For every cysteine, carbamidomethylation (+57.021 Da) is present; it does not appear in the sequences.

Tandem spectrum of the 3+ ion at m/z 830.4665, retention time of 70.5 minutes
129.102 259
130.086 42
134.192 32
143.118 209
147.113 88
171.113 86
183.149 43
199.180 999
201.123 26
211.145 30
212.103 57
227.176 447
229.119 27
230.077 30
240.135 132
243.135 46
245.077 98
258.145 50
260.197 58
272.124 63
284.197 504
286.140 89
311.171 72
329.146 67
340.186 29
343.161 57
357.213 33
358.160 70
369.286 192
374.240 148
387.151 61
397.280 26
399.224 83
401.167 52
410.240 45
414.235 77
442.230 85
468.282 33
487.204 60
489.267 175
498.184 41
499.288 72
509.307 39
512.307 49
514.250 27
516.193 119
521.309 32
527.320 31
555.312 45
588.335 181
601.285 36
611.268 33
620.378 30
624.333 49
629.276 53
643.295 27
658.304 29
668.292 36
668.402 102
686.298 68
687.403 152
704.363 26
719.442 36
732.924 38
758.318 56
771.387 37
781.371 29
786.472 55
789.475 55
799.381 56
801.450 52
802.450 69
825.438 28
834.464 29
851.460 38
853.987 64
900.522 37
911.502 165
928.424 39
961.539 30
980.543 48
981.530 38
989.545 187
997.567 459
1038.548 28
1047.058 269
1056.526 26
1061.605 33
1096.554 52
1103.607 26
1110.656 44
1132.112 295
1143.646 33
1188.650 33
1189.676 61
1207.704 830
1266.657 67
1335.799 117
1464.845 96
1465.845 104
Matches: no reliable match

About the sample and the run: Digest: trypsin. Instrument: Orbitrap Exploris 480 (fragmentation by HCD).